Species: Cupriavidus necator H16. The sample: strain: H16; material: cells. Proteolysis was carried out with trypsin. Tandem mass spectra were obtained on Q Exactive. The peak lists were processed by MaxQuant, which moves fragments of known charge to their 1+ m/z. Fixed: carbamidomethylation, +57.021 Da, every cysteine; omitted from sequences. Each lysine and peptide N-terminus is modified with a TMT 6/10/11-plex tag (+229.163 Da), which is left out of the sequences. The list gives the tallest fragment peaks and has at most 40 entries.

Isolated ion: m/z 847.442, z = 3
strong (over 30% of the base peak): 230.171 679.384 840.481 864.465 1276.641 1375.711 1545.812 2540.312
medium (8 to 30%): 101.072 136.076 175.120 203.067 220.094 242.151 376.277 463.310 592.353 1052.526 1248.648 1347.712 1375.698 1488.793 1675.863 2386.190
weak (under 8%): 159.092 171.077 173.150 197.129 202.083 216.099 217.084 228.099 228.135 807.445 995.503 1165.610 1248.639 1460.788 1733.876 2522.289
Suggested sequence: ELRPDGSYEVIGMGQSESK
Estimated confidence: 99%
Elemental formula: C103[13C]8H180N26[15N]2O37S | Theoretical neutral mass: 2539.2994 Da | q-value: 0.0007 | Protein: Cell division protein FtsA (ftsA, Q0K6M8) | Position in protein: 25-43 | Specificity: one end was not made by the enzyme | Residues the ladder does not order: E1-D5, G6-E9
Identified fragments: b9 at 1276.641, b5 at 840.481, b10 at 1375.711, b12 at 1545.812, tag ion at 230.171, precursor at 2540.312, y4 at 679.384, y6 at 864.465, y8 at 1052.526, y2 at 463.310, b11 at 1488.793, y1 at 376.277, a10 at 1347.712, a9 at 1248.648, Imm-Y at 136.076, Imm-Q at 101.072, y3 at 592.353, y9 at 1165.610, internal SE at 217.084, b14 at 1733.876, internal QS at 216.099, y7 at 995.503, y5 at 807.445